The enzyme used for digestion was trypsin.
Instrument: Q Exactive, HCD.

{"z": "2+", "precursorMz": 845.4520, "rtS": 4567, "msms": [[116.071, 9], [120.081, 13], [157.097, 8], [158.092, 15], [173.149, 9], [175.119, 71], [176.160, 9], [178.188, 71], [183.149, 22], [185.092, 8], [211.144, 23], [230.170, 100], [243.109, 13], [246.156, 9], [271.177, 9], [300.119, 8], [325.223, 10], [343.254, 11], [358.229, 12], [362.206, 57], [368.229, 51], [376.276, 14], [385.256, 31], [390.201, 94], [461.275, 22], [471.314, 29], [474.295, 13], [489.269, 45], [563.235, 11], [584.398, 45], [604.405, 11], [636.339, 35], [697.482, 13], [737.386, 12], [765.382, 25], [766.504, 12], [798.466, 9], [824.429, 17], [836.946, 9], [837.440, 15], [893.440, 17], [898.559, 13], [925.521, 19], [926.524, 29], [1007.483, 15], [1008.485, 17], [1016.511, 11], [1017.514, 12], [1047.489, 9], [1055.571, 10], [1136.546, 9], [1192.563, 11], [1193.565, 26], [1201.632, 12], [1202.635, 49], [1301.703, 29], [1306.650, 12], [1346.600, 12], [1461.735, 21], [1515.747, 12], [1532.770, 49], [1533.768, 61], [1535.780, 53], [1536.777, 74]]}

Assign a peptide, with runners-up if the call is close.
[TMT6plex]-C[Carbamidomethyl]VFEQNQGLPLR
Confidence: firm

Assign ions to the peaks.
F immonium 120.081 | y1-17 158.092 | y1 175.119 | cleaved tag 230.170 | y2-17 271.177 | a1 362.206 | y3-17 368.229 | y3 385.256 | b1 390.201 | a2 461.275 | b2 489.269 | b3 636.339 | a4 737.386 | b4 765.382 | p-17^2 836.946 | b5 893.440 | y8 925.521 | b6 1007.483 | b6 M+1 1008.485 | b8 1192.563 | y10 1201.632

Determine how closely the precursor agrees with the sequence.
The calculated m/z equals 845.4508; accordingly, the error equals +1.4 ppm.

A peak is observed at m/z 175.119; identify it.
The peak at m/z 175.119 is assigned to y1, which represents the last residue (R), charge 1+.

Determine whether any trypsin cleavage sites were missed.
Count: 0.